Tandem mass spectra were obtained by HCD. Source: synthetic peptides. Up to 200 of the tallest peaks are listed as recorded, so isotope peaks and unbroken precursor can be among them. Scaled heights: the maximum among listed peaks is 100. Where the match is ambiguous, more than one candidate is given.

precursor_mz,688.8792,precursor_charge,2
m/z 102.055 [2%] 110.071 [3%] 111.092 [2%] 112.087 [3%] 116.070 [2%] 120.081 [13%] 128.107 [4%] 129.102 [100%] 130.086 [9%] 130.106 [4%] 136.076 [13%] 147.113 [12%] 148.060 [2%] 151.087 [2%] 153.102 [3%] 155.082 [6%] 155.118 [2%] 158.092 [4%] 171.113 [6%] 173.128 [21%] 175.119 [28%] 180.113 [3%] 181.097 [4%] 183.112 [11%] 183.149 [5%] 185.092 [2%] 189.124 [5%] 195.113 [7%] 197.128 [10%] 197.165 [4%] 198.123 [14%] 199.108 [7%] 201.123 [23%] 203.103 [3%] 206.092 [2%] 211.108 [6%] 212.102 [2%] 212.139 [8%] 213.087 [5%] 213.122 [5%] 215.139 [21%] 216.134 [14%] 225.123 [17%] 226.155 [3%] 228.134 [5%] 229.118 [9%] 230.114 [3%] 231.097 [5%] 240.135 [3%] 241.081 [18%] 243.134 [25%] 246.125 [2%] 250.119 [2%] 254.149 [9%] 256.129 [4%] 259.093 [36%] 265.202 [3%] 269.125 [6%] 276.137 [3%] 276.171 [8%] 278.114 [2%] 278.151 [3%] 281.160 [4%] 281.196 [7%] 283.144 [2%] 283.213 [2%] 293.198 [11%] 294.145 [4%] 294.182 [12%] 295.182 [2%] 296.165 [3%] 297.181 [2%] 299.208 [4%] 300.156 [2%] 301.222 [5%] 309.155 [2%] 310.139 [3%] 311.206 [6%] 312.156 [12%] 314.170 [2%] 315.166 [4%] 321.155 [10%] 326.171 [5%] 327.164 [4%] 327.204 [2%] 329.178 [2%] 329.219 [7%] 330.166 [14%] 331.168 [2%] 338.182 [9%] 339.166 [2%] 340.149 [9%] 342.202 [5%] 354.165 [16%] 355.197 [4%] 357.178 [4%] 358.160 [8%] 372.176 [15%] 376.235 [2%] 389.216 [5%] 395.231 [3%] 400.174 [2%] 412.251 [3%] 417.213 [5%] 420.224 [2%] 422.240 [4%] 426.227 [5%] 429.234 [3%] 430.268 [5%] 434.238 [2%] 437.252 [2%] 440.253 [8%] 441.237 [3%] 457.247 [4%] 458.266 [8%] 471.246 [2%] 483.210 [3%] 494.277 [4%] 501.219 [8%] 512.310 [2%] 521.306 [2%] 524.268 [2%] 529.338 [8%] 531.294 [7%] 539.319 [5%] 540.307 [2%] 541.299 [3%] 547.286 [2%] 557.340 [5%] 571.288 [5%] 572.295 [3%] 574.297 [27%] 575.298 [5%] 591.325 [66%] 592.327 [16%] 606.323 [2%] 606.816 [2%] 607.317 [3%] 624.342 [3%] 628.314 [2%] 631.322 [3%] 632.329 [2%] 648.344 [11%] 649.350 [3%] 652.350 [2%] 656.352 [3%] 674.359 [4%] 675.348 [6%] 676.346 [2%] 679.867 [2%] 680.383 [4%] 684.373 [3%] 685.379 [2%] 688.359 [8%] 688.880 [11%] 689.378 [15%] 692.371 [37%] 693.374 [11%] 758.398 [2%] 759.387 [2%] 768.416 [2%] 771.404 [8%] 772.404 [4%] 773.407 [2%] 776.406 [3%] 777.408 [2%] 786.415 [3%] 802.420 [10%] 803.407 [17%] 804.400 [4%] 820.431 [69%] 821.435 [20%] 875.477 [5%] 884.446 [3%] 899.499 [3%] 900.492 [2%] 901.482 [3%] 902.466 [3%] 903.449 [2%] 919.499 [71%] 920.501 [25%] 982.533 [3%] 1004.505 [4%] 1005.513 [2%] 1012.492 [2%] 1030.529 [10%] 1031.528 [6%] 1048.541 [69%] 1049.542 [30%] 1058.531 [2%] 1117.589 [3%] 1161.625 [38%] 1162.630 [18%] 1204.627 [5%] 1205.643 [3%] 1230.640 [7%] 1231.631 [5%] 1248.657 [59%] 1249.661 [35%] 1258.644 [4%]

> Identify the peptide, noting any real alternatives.
KSIEVQTPGVYR
Conf.: 0.99

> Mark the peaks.
102.055 [E immonium], 112.087 [R-NH3 immonium], 136.076 [Y immonium], 155.082 [int(PG)], 158.092 [y1-NH3+], 173.128 [int(SI-CO)], 175.119 [y1+], 183.112 [int(SI-H2O)], 198.123 [b2-H2O+], 199.108 [b2-NH3+], 201.123 [int(SI)], 211.108 [int(EV-H2O)], 212.102 [int(QT-H2O)], 215.139 [int(IE-CO)], 216.134 [b2+], 225.123 [int(IE-H2O)], 228.134 [int(VQ)], 229.118 [int(EV)], 230.114 [int(QT)], 243.134 [int(IE)], 254.149 [int(PGV)], 256.129 [int(TPG)], 301.222 [a3+], 309.155 [int(QTP-H2O)], 311.206 [b3-H2O+], 312.156 [int(SIE-H2O)], 321.155 [y2-NH3+], 327.164 [int(QTP)], 329.219 [b3+], 330.166 [int(SIE)], 331.168 [int(SIE) 13C], 338.182 [y2+], 339.166 [int(EVQ-H2O)], 342.202 [int(IEV)], 355.197 [int(TPGV)], 357.178 [int(EVQ)], 417.213 [int(PGVY)], 420.224 [y3-NH3+], 429.234 [int(SIEV)], 437.252 [y3+], 440.253 [b4-H2O+], 441.237 [b4-NH3+], 494.277 [y4+], 539.319 [b5-H2O+], 540.307 [b5-NH3+], 574.297 [y5-NH3+], 575.298 [y5-NH3+ 13C], 591.325 [y5+], 592.327 [y5+ 13C], 674.359 [y6-H2O+], 675.348 [y6-NH3+], 676.346 [y6-NH3+ 13C], 688.880 [p++], 689.378 [p++ 13C], 692.371 [y6+], 693.374 [y6+ 13C], 802.420 [y7-H2O+], 803.407 [y7-NH3+], 820.431 [y7+], 821.435 [y7+ 13C], 901.482 [y8-H2O+], 902.466 [y8-NH3+], 919.499 [y8+], 920.501 [y8+ 13C], 1030.529 [y9-H2O+], 1031.528 [y9-H2O+ 13C], 1048.541 [y9+], 1049.542 [y9+ 13C], 1161.625 [y10+], 1162.630 [y10+ 13C], 1230.640 [y11-H2O+], 1248.657 [y11+], 1249.661 [y11+ 13C]

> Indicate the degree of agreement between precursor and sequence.
A theoretical m/z of 688.8803 puts the error at -1.5 ppm.

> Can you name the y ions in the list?
y1, y2, y3, y4, y5, y6, y7, y8, y9, y10 and y11.

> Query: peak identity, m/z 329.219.
It is b3+ at m/z 329.219: the first 3 residues (KSI), charge 1+.